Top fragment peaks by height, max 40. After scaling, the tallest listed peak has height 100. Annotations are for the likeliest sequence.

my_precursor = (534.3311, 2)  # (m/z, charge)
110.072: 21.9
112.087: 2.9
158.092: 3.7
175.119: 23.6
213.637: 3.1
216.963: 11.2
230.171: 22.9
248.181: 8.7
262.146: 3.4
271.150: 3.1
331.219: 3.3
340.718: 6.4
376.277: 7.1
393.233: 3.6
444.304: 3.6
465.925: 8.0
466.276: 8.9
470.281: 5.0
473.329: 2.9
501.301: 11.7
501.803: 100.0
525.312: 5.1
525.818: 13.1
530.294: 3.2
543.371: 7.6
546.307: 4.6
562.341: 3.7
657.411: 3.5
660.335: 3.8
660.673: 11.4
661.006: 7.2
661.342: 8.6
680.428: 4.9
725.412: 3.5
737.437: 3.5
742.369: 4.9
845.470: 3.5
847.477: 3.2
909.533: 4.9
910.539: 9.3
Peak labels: {"175.119": "y1 +R", "737.437": "y6", "331.219": "b1 +[TMT6plex]-T", "444.304": "b2 +L", "543.371": "b3 +V", "680.428": "b4 +H", "340.718": "b4++", "158.092": "y1-NH3", "271.150": "y2-H2O", "525.818": "p-NH3++", "110.072": "H immonium", "112.087": "R-NH3 immonium", "230.171": "whole tag"}
Candidate: [TMT6plex]-TLVHVNR - 98%
Modifications: a TMT 6/10/11-plex tag on the N-terminus | Elemental formula: C44[13C]4H83N14[15N]O12 | Monoisotopic mass: 1066.6450 Da | Precursor error: +2.5 ppm | Matched intensity: 32% | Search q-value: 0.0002 | Neutral mass: 1066.648 Da

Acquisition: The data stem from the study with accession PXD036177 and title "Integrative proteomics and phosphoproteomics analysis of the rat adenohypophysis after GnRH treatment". Sample species: Rattus norvegicus. Sample details: material: adenohypophysis; multiplexed conditions: negative control and GnRH (gonadorelin) treated. The peptides come from proteins digested with trypsin. MS instrument: Q Exactive HF | fragmentation: HCD.